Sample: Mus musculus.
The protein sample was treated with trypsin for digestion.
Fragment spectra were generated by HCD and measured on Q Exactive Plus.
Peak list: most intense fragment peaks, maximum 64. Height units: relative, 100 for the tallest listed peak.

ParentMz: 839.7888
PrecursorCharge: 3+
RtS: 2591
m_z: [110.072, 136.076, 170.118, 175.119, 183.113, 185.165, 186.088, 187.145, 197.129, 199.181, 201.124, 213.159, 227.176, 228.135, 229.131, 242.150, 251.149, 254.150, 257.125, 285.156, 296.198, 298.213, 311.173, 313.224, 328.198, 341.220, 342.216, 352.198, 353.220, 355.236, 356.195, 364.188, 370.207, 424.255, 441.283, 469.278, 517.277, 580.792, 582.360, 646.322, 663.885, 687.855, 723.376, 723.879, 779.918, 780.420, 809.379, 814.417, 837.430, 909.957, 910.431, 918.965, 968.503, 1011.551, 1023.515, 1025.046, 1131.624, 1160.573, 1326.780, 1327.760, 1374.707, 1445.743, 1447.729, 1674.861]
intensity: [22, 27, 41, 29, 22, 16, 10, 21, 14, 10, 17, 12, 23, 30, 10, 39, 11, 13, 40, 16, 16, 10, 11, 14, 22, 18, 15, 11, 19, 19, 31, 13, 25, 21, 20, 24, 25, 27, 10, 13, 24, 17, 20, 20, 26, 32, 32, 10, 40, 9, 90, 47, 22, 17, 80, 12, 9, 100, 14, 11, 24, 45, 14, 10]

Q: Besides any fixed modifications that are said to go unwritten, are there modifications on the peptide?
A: Yes, it carries hydroxyisobutyrylation on K13.

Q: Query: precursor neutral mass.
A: Applying (m/z − 1.00728) × 3 yields 2516.345 Da.

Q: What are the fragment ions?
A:
* 175.119 = y1
* 517.277 = y4
* 646.322 = y5
* 809.379 = y6
* 910.431 = y7
* 1023.515 = y8
* 1160.573 = y9
* 580.792 = y9^2
* 1374.707 = y10
* 687.855 = y10^2
* 1445.743 = y11
* 723.376 = y11^2
* 779.918 = y12^2
* 837.430 = y13^2
* 918.965 = y14^2
* 968.503 = y15^2
* 1025.046 = y16^2
* 228.135 = b3
* 285.156 = b4
* 356.195 = b5
* 469.278 = b6
* 582.360 = b7
* 909.957 = y14-18^2
* 328.198 = a5
* 441.283 = a6
* 185.165 = internal LV-28
* 199.181 = internal LL-28
* 213.159 = internal LV
* 227.176 = internal LL
* 242.150 = internal GAL
* 251.149 = internal HL
* 298.213 = internal ALL
* 341.220 = internal VGAL
* 352.198 = internal K[hydroxyisobutyryl]H
* 355.236 = internal GALL
* 110.072 = imm H
* 136.076 = imm Y
* 723.879 = y11^2 iso1
* 780.420 = y12^2 iso1

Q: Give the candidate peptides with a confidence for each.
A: GAVGALLVYDIAK[hydroxyisobutyryl]HLTYENVER - 90%

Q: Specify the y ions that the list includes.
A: y1, y4, y5, y6, y7, y8, y9, y10, y11, y12, y13, y14, y15 and y16.

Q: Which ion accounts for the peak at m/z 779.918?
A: m/z 779.918 is labelled y12^2, which refers to the last 12 residues (IAKHLTYENVER), charge 2+.

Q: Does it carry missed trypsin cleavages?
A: It has none.

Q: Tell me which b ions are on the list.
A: b3, b4, b5, b6 and b7.